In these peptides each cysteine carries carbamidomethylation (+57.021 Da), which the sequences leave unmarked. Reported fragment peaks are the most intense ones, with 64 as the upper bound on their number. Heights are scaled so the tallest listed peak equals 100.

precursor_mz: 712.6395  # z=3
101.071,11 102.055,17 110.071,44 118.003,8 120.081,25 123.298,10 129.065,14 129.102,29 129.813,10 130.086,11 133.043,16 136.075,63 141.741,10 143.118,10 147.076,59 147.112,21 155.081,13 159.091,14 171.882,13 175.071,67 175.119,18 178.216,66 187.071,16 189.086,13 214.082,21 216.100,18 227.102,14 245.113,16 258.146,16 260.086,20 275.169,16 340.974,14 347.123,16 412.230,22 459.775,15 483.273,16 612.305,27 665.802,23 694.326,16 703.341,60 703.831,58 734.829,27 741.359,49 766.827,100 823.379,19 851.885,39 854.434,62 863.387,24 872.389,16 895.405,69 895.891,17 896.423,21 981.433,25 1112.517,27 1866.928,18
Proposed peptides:
* SSGDSGISDAM[Oxidation]EELEEAHQK	0.99
Calculated monoisotopic mass: 2134.8961 Da | Matched intensity: 60% | Bond coverage: 14 of 19 | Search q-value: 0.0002 | Precursor neutral mass: 2134.897 Da | Termini: one end was not made by the enzyme | Residues whose order the peaks leave open: G3-D4, S8-D9, A10-M11
Peak assignments: imm. Q = 101.071; imm. E = 102.055; imm. H = 110.071; y1-H2O = 129.102; y1-NH3 = 130.086; a2 = 147.076; y1 = 147.112; b2 = 175.071; DA internal = 187.071; b3-H2O = 214.082; y2-NH3 = 258.146; SGD internal = 260.086; y2 = 275.169; b4 = 347.123; y3 = 412.230; y4 = 483.273; y5 = 612.305; y11++ = 665.802; y13-CH4SO++ = 734.829; y6 = 741.359; y13++ = 766.827; y14++ = 823.379; y15++ = 851.885; y7 = 854.434; y16++ = 895.405; y16++ isotope = 895.891; y18++ = 981.433; y9 = 1112.517

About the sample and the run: Sample conditions: run type: standard; material: synthetic tryptic peptide pool. Precursors were fragmented using HCD; instrument: Orbitrap Fusion ETD. Origin: chemical peptide synthesis.